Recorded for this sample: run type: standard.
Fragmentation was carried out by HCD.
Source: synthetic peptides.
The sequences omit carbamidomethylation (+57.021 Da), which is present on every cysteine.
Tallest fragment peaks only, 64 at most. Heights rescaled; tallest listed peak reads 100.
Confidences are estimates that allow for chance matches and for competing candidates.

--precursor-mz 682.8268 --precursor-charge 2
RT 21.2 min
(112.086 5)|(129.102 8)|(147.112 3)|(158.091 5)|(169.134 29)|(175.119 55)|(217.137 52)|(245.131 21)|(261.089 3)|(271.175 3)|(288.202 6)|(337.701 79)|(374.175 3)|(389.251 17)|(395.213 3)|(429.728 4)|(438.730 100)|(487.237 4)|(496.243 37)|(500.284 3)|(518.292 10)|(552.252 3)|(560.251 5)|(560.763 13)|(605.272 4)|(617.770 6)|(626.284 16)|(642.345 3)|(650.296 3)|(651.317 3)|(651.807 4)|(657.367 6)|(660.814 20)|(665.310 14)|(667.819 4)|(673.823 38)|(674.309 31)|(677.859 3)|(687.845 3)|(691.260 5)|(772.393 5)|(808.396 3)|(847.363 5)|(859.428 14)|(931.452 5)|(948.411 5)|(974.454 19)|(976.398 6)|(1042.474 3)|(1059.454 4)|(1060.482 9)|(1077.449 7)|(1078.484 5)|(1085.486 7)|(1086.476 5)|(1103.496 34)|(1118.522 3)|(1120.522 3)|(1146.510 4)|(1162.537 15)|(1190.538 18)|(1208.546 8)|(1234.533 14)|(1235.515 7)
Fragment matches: 175.119 is y1 | 288.202 is y2 | 389.251 is y3 | 518.292 is y4 | 337.701 is y5++ | 395.213 is y6++ | 438.730 is y7++ | 496.243 is y8++ | 1120.522 is y9 | 560.763 is y9++ | 626.284 is y10++ | 245.131 is b2 | 374.175 is b3 | 691.260 is b6 | 847.363 is b7 | 976.398 is b8 | 1077.449 is b9 | 1190.538 is b10 | 158.091 is y1-NH3 | 271.175 is y2-NH3 | 500.284 is y4-H2O | 657.367 is y5-NH3 | 772.393 is y6-NH3 | 859.428 is y7-NH3 | 429.728 is y7-H2O++ | 974.454 is y8-NH3 | 487.237 is y8-H2O++ | 1103.496 is y9-NH3 | 552.252 is y9-NH3++ | 1234.533 is y10-NH3 | 617.770 is y10-NH3++ | 217.137 is a2 | 948.411 is a8 | 1162.537 is a10 | 673.823 is parent-H2O++ | 674.309 is parent-NH3++ | 261.089 is ME internal | 112.086 is imm(R-NH3)
Candidate peptides:
- LMEDSDRETLR, 99%
PTMs: none | Precursor mass error: -0.8 ppm | Share of listed intensity explained: 80% | Cleavages seen: 10 of 10 | Observed mass: 1363.639 Da | Stretches of unproven order: none